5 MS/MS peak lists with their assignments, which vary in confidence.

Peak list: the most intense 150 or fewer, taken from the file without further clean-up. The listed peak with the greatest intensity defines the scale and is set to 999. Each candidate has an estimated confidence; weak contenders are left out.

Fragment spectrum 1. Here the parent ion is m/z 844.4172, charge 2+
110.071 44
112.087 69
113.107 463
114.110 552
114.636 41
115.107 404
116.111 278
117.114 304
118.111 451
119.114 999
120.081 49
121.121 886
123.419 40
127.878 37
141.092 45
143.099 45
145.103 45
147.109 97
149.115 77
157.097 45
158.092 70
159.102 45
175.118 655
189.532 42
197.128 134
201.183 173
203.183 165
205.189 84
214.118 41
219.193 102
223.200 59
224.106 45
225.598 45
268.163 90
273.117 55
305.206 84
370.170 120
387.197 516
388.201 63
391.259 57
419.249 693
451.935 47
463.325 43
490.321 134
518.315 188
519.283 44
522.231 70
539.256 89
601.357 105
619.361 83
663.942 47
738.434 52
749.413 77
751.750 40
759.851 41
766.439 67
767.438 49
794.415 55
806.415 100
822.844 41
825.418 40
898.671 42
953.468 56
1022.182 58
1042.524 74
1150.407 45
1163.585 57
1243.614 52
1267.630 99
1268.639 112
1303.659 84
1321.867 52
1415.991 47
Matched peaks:
y1 175.118
y3 387.197
b1 419.249
b2 518.315
b3 619.361
b4 766.439
y1-NH3 158.092
y2-NH3 273.117
y3-NH3 370.170
b3-H2O 601.357
b4-NH3 749.413
a1 391.259
a2 490.321
a4 738.434
internal-PV 197.128
internal-PVA 268.163
Imm-R-NH3 112.087
tag reporter 113.107
tag reporter 114.110
tag reporter 115.107
tag reporter 116.111
tag reporter 117.114
tag reporter 118.111
tag reporter 119.114
tag reporter 121.121
y3 isotope 388.201
b4 isotope 767.438
Plausible peptides:
1. [+304.2054]-NVTFPVAST[+79.9663]PDR, 70%
2. [+304.2054]-NVTFPVAS[+79.9663]TPDR, 25%
The site of the modification is ambiguous.
Source protein: Transmembrane protein (PTTT1_LOCUS18944, A0A8J9SUI1); Location: 6-17

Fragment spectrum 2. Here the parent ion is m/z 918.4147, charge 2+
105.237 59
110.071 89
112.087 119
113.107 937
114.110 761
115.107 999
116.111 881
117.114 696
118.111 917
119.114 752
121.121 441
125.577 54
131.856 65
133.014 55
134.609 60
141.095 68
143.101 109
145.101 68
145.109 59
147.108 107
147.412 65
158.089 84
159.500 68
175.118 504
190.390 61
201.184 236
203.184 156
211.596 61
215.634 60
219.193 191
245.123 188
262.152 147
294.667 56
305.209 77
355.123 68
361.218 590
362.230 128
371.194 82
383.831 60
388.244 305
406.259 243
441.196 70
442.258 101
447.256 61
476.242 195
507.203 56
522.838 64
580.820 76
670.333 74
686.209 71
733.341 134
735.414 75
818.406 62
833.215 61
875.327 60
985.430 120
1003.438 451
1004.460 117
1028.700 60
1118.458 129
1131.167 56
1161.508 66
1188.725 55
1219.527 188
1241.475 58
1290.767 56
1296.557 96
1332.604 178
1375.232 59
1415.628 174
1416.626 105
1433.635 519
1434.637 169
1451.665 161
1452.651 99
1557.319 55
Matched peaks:
y1 175.118
y2 262.152
y3 361.218
y4 476.242
y6 733.341
b1 406.259
b4 735.414
y1-NH3 158.089
y2-NH3 245.123
y9-H3PO4 1003.438
y10-H3PO4 1118.458
y11-H3PO4 1219.527
y12-H3PO4 1332.604
Imm-R-NH3 112.087
intact tag 305.209
tag reporter 113.107
tag reporter 114.110
tag reporter 115.107
tag reporter 116.111
tag reporter 117.114
tag reporter 118.111
tag reporter 119.114
tag reporter 121.121
Plausible peptides:
1. [+304.2054]-TLTDSNS[+79.9663]QEDVSR, 65%
2. [+304.2054]-TLTDS[+79.9663]NSQEDVSR, 35%
The site of the modification is ambiguous.
Source protein: RING-type E3 ubiquitin transferase (PHATRDRAFT_45472, B7FXT7); Location: 44-56

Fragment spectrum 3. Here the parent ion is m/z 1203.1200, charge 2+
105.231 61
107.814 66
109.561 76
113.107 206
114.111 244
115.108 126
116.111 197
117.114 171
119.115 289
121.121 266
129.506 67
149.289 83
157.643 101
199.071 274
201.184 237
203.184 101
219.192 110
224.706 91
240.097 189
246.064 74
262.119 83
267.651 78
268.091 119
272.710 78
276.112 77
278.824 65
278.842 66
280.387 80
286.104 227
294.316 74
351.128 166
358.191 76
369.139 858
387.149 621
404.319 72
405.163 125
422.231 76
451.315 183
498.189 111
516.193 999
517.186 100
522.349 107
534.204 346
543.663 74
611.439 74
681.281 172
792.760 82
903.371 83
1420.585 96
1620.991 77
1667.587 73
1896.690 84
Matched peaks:
y1 451.315
y2 522.349
b4 405.163
b5 534.204
b6 681.281
b2-H2O 199.071
b3-H2O 286.104
b4-H2O 387.149
b5-H2O 516.193
internal-NF 262.119
tag reporter 113.107
tag reporter 114.111
tag reporter 115.108
tag reporter 116.111
tag reporter 117.114
tag reporter 119.115
tag reporter 121.121
Plausible peptides:
1. [+42.0106]-SSSTEFLVNFMAGGVSGAVAK[+304.2054], 90%
Calculated mass: 2404.2251 Da; Matched intensity: 54%; Source protein: ADP/ATP translocase (PTTT1_LOCUS19544, A0A8J9X2W8); Location: 2-22; Order not fixed by the main ion series: S1-T4, L7-V19

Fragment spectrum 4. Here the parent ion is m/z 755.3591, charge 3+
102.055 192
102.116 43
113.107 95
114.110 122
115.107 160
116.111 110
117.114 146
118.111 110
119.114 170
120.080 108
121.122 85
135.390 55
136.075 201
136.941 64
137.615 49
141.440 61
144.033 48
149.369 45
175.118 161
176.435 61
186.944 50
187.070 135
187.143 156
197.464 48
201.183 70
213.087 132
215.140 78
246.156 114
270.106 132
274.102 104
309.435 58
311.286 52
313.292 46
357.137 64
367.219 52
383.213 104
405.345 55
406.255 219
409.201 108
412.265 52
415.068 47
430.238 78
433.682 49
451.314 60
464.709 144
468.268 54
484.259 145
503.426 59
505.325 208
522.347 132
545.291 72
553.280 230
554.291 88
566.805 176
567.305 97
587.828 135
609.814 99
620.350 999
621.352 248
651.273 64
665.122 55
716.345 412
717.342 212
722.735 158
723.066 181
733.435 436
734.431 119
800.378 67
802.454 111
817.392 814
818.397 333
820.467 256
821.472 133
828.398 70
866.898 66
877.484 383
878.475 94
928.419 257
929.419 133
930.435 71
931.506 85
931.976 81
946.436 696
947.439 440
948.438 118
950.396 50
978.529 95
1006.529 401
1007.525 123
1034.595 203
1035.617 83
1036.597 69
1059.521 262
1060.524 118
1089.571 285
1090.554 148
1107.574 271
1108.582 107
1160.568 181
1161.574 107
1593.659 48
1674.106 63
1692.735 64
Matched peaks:
y1 175.118
y2 246.156
y3 383.213
y4 484.259
b1 406.255
b2 505.325
b3 620.350
b4 733.435
b5 820.467
b6 877.484
b7 1006.529
b8 1107.574
y5-H3PO4 553.280
y6-H3PO4 716.345
y7-H3PO4 817.392
y7-H3PO4^2+ 409.201
y8-H3PO4 946.436
y9-H3PO4 1059.521
y10-H3PO4 1160.568
b5-H2O 802.454
b8-H2O 1089.571
a7 978.529
internal-GE 187.070
internal-SGE 274.102
Imm-E 102.055
Imm-Y 136.075
tag reporter 113.107
tag reporter 114.110
tag reporter 115.107
tag reporter 116.111
tag reporter 117.114
tag reporter 118.111
tag reporter 119.114
tag reporter 121.122
b3 isotope 621.352
y6-H3PO4 isotope 717.342
y7-H3PO4 isotope 818.397
b5 isotope 821.472
y8-H3PO4 isotope 947.439
y8-H3PO4 2nd isotope 948.438
b7 isotope 1007.525
y9-H3PO4 isotope 1060.524
b8 isotope 1108.582
y10-H3PO4 isotope 1161.574
Plausible peptides:
1. [+304.2054]-TVDLSGETLETYS[+79.9663]THAR, 98%
Calculated mass: 2263.0676 Da; Matched intensity: 67%; Source protein: PDEase domain-containing protein (PHATRDRAFT_bd1656, B7S419); Location: 424-440; Order not fixed by the main ion series: L9-S13

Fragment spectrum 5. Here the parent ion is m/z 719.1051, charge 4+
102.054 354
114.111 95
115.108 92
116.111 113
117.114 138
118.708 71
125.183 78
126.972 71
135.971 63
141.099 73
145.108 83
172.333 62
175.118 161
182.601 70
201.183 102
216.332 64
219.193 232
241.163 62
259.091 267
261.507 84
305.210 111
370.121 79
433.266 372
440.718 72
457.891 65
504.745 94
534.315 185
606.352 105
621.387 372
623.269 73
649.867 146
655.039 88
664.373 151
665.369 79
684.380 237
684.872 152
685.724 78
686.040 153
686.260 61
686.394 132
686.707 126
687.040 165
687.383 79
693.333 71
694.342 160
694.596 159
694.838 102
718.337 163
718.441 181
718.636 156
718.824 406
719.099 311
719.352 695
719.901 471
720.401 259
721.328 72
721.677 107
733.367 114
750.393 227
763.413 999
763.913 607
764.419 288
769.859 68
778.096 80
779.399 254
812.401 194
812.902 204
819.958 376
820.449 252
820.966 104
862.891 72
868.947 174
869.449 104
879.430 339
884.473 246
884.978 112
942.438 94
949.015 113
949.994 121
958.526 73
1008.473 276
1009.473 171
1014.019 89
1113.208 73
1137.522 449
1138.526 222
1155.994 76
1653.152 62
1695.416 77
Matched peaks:
y1 175.118
y6 664.373
y7 779.399
y8^2+ 606.352
y9^2+ 649.867
y10^2+ 733.367
y12^2+ 812.401
y13^2+ 868.947
b1 433.266
b2 534.315
b4 750.393
b5 879.430
b6 1008.473
b7 1137.522
y10-H3PO4^2+ 684.380
y12-H3PO4^2+ 763.413
y13-H3PO4^2+ 819.958
y14-H3PO4^2+ 884.473
precursor^4+ 719.099
internal-EE 259.091
Imm-E 102.054
intact tag 305.210
tag reporter 114.111
tag reporter 115.108
tag reporter 116.111
tag reporter 117.114
precursor^4+ isotope 719.352
y12-H3PO4^2+ isotope 763.913
y12-H3PO4^2+ 2nd isotope 764.419
y12^2+ isotope 812.902
y13^2+ isotope 869.449
y14-H3PO4^2+ isotope 884.978
b6 isotope 1009.473
b7 isotope 1138.526
Plausible peptides:
1. [+304.2054]-QTSEEEELSAS[+79.9663]SK[+304.2054]DFTGLAR, 85%
2. [+304.2054]-QTSEEEELSASS[+79.9663]K[+304.2054]DFTGLAR, 10%
The site of the modification is ambiguous.
Calculated mass: 2872.3953 Da; Matched intensity: 57%; Source protein: Uncharacterized protein (PHATR_46709, B5Y3J3); Location: 884-903; Order not fixed by the main ion series: S3-E4, S9-A10, F15-A19

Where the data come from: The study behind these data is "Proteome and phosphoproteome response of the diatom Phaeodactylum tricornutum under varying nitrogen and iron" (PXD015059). Sample: Phaeodactylum tricornutum. The peptides come from proteins digested with trypsin. The experiment used LTQ Orbitrap Velos as its mass spectrometer.